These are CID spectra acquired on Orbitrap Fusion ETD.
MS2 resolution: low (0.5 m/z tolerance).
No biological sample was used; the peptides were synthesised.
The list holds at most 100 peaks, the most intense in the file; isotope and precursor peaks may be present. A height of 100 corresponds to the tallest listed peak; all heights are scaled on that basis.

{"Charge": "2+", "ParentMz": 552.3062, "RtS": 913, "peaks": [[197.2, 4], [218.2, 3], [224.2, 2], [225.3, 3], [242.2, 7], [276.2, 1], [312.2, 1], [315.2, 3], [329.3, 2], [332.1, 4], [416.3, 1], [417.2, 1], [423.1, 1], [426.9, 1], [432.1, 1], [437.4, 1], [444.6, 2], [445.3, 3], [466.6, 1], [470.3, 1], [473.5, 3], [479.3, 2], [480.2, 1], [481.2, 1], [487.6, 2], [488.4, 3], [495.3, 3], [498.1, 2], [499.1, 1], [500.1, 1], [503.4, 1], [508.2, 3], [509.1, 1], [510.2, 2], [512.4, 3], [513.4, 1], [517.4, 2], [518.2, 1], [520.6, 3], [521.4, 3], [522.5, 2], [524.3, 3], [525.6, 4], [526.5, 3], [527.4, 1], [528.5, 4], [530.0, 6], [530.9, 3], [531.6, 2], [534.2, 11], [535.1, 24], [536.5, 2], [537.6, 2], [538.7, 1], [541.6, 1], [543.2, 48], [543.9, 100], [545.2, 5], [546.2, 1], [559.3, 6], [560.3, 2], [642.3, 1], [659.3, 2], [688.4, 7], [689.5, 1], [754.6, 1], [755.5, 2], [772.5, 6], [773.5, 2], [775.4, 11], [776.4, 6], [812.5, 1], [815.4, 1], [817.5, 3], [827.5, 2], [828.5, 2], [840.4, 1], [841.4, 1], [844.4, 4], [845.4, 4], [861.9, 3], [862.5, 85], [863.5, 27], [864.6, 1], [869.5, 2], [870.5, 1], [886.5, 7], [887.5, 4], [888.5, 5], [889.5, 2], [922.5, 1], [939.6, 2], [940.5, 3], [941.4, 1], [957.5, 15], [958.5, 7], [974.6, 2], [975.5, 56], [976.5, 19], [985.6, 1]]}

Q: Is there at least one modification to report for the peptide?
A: No, none.

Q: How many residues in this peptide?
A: 10 residues.

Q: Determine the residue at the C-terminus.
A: Lysine, K.

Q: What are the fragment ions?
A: 218.2 y2 +AK | 332.1 y3 +N | 445.3 y4 +L | 559.3 y5 +N | 688.4 y6 +E | 775.4 y7 +S | 862.5 y8 +S | 975.5 y9 +L | 242.2 b2 +KL | 329.3 b3 +S | 545.2 b5 +SE | 659.3 b6 +N | 772.5 b7 +L | 886.5 b8 +N | 957.5 b9 +A | 315.2 y3-NH3 | 844.4 y8-H2O | 225.3 b2-NH3 | 869.5 b8-NH3 | 939.6 b9-H2O | 940.5 b9-NH3 | 543.2 parent-H2O++ | 546.2 b5 isotope | 560.3 y5 isotope | 689.5 y6 isotope | 773.5 b7 isotope | 776.4 y7 isotope | 863.5 y8 isotope | 870.5 b8-NH3 isotope | 887.5 b8 isotope | 941.4 b9-NH3 isotope | 976.5 y9 isotope

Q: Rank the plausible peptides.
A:
  KLSSENLNAK: 99%

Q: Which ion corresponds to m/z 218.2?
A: The signal at m/z 218.2 corresponds to y2, namely the last 2 residues (AK), charge 1+.